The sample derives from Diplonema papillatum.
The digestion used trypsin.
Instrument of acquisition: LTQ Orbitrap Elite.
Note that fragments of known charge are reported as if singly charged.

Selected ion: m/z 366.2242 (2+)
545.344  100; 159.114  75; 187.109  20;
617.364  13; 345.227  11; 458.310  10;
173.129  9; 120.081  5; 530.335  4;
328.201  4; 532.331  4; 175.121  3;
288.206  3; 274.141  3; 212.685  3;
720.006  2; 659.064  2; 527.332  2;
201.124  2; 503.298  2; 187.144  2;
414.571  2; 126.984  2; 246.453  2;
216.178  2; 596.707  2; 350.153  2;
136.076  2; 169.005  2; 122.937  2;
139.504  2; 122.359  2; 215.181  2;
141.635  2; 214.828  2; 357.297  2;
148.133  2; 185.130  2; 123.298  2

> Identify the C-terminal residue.
It is arginine (R).

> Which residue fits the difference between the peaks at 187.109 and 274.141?
A residue mass of 87.032, that of serine (S), matches the observed gap of 87.032.

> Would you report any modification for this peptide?
No reportable modification.

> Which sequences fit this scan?
SVSLGLR
Assignment confidence: very likely, 95%

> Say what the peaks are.
a2 (159.114); int(SL-CO) (173.129); y1 (175.121); b2 (187.109); int(SL) (201.124); b3 (274.141); y2 (288.206); y3-NH3 (328.201); y3 (345.227); y4 (458.310); y5-H2O (527.332); y5 (545.344)